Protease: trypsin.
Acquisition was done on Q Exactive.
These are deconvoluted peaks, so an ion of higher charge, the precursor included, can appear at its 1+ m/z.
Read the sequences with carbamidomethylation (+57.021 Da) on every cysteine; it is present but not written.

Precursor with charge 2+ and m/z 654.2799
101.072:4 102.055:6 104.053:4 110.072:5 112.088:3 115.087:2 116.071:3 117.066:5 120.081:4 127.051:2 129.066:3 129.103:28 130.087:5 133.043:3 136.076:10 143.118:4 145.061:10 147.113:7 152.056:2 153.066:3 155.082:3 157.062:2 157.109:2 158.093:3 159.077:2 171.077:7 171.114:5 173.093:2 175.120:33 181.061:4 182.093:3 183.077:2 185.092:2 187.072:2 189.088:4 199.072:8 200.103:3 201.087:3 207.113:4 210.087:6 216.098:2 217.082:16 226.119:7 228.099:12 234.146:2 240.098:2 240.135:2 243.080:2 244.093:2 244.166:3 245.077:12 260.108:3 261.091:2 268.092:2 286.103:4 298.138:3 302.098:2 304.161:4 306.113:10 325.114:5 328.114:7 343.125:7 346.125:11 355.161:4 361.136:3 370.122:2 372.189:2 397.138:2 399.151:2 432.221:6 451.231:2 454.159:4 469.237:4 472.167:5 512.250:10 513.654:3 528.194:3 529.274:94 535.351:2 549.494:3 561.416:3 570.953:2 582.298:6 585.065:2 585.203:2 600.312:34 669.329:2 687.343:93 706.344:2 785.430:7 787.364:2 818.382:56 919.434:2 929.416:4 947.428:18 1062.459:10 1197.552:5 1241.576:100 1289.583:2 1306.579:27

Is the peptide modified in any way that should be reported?
The answer is no.

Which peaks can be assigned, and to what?
  175.12 y(1)+
  304.16 y(2)+
  432.22 y(4)+
  529.27 y(5)+
  600.31 y(6)+
  687.34 y(7)+
  818.38 y(8)+
  947.43 y(9)+
  1062.46 y(10)+
  145.06 b(2)+
  361.14 b(4)+
  157.11 y(1)-H2O+
  158.09 y(1)-NH3+
  512.25 y(5)-NH3+
  582.30 y(6)-H2O+
  669.33 y(7)-H2O+
  929.42 y(9)-H2O+
  127.05 b(2)-H2O+
  228.10 b(3)-H2O+
  343.13 b(4)-H2O+
  472.17 b(5)-H2O+
  117.07 a(2)+
  101.07 int GA-CO
  129.07 int GA
  155.08 int PG
  159.08 int SA
  171.08 int ST-H2O
  173.09 int AE-CO
  183.08 int AE-H2O
  189.09 int ST
  199.07 int TD-H2O
  201.09 int AE
  217.08 int TD
  226.12 int APG
  243.08 int EM-H2O
  245.08 int DE
  261.09 int EM
  328.11 int TDE-H2O
  346.13 int TDE
  355.16 int PGAE
  102.06 imm(E)
  104.05 imm(M)
  112.09 imm(R-NH3)

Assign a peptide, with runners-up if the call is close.
#1 GSTDEMSAPGAER 0.99

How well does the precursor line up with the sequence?
Against the calculated m/z of 654.2802, the error is -0.5 ppm.

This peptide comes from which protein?
Ubiquitin carboxyl-terminal hydrolase 42 (USP42, Q9H9J4), residues 728 to 740.

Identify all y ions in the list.
y1, y2, y4, y5, y6, y7, y8, y9 and y10.